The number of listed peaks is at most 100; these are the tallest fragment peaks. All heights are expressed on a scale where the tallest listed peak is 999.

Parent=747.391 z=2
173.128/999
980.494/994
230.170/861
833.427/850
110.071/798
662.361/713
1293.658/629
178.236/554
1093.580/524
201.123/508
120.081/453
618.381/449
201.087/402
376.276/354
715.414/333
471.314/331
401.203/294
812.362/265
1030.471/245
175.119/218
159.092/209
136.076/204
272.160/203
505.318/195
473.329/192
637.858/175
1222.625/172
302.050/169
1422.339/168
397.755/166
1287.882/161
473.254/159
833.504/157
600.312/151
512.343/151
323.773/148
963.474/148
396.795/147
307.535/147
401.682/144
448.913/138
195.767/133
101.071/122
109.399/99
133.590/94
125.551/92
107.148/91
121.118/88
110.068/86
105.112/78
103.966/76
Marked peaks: 175.119 [y1], 662.361 [y5], 833.427 [y7], 980.494 [y8], 1093.580 [y9], 1222.625 [y10], 1293.658 [y11], 201.123 [b2], 272.160 [b3], 401.203 [b4], 963.474 [y8-NH3], 173.128 [a2], 201.087 [int AE], 120.081 [F immonium], 136.076 [Y immonium]
Possible peptides: {"TVAEIFGNPNYLR": "99%"}
Molecular formula: C68H104N18O20; Backbone bonds with an ion: 7 of 12; Protein: 26S proteasome non-ATPase regulatory subunit 5 (PSMD5, A0ABI7X074); Location: 468-480

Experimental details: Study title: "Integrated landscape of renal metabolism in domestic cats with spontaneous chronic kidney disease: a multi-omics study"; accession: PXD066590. Sample: Felis catus. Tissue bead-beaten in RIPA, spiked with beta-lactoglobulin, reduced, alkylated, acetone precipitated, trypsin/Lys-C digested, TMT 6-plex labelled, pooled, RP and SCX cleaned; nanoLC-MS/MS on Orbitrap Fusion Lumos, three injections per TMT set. Recorded for this sample: material: kidney medulla. Protease used: trypsin. Data acquired on Orbitrap Fusion Lumos.